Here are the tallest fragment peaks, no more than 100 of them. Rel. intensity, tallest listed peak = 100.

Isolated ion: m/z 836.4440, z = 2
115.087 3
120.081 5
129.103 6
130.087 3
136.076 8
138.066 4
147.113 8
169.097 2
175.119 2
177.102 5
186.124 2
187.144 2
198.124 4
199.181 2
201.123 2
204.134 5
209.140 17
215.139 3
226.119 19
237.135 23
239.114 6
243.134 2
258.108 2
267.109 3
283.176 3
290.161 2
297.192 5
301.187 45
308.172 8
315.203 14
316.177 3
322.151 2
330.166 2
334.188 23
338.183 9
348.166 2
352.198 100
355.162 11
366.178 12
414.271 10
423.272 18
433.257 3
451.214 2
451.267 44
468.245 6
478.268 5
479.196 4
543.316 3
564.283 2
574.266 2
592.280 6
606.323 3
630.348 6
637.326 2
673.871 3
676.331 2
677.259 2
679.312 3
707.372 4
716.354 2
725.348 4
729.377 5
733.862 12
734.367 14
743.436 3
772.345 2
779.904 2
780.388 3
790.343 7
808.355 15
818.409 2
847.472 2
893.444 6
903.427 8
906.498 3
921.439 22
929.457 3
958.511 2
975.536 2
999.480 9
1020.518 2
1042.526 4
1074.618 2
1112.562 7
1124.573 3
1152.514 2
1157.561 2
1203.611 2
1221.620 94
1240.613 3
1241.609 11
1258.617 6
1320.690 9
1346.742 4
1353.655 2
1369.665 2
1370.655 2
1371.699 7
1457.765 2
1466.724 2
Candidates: {"ITHVPSMYLSELPGK": 0.99}
Formula: C76H122N18O22S | Precursor error: +2.0 ppm | Matched intensity: 63% | Protein: 3,4-dihydroxyphenylacetate 2,3-dioxygenase (hpaD, A0A6L9JIJ2) | Position in protein: 10-24 | Taxon: Photorhabdus laumondii | Observed mass: 1670.873 Da | Residues whose order the peaks leave open: S6-M7
Ion assignments: b3 (352.20); y11 (1221.62); y3 (301.19); b4 (451.27); internal HV (237.14); b3-H2O (334.19); a4 (423.27); internal HV-CO (209.14); y4 (414.27); y12 (1320.69); internal THV (338.18); y1 (147.11); Y immonium (136.08); b12 (1371.70); b11 (1258.62); internal PSMYL (592.28); y1-H2O (129.10); y6 (630.35); internal TH (239.11); y13++ (729.38); y2 (204.13); internal PSMY (479.20); y1-NH3 (130.09); b4-H2O (433.26); y3-H2O (283.18); b11-H2O (1240.61); y10 (1124.57); b2 (215.14); b8 (929.46); y5 (543.32); y8 (906.50); internal PSMYLS (679.31); y7 (743.44); y11-H2O (1203.61); y9-NH3 (1020.52); a2 (187.14); y14++ (779.90); y2-H2O (186.12); internal LSE (330.17); internal EL (243.13); internal LS (201.12)

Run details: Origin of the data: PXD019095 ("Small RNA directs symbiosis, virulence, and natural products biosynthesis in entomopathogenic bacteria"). The material is from Photorhabdus laumondii. Digestion: trypsin. Instrument | Q Exactive.